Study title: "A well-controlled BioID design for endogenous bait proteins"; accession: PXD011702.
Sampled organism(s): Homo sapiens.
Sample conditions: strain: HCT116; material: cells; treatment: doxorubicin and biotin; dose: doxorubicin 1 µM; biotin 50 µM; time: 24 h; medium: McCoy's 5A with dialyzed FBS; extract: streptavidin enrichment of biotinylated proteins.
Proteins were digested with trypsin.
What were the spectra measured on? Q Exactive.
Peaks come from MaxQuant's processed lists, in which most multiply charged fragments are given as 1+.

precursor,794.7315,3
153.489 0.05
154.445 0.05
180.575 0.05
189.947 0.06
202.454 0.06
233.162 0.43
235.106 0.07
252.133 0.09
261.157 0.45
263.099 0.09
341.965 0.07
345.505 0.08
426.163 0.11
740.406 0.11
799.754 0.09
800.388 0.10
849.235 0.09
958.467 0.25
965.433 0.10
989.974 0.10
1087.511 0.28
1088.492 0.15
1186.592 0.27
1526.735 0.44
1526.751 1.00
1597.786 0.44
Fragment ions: y6 (740.41) | y8 +SM (958.47) | y9 +E (1087.51) | y10 +V (1186.59) | y14 (1526.75) | y15 +A (1597.79) | b2 +FL (261.16) | a2 (233.16) | internal YA (235.11) | internal DF (263.10) | internal DFY (426.16)
Proposed peptides:
1. FLVDFYAPTAAVESMVEHLSR (prob. 90%)
Mods: none; Theoretical neutral mass: 2381.1726 Da; Precursor error: +0.0 ppm; Share of listed intensity explained: 69%; Cleavages seen: 7 of 20; Protein: Small ribosomal subunit protein bS6m (MRPS6, P82932); Protein's organism: Homo sapiens